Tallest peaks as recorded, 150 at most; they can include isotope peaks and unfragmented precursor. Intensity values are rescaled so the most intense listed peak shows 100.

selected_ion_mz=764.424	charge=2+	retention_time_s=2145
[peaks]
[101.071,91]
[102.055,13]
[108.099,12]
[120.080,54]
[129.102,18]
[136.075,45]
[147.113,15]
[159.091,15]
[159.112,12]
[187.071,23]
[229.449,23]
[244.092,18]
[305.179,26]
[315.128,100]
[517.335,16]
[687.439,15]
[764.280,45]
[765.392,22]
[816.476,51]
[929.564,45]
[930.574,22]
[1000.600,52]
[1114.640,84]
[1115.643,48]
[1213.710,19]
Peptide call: ADQVNALEAVVIASK
Assignment confidence: 99%
Mods: none
Elemental formula: C66H114N18O23
Share of listed intensity explained: 74%
Bonds covered: 10 of 14
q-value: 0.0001
Species: Vibrio cholerae
Annotation: 101.071 immonium Q | 102.055 immonium E | 129.102 y1-H2O | 147.113 y1 | 187.071 b2 | 244.092 int DQ | 305.179 y3 | 315.128 b3 | 517.335 y5 | 687.439 y7 | 816.476 y8 | 929.564 y9 | 930.574 y9 M+1 | 1000.600 y10 | 1114.640 y11 | 1115.643 y11 M+1 | 1213.710 y12

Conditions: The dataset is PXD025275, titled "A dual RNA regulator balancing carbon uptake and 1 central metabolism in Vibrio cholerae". This sample is of Vibrio cholerae O1 biovar El Tor str. N16961 origin. Anti-FLAG co-immunoprecipitation from mid-log LB cultures; SP3 cleanup, reduction, alkylation, trypsin digestion; nanoLC on Acclaim PepMap C18 (50 cm) coupled to Q Exactive Plus; Proteome Discoverer SequestHT search. The sample: material: cell lysate immunoprecipitate; genotype: wild type with SPA-tagged vcdP over-expression plasmid; treatment: anti-FLAG pull-down; medium: LB; time: mid-log phase. For digestion, trypsin was used. MS/MS on Q Exactive Plus, fragmentation by HCD.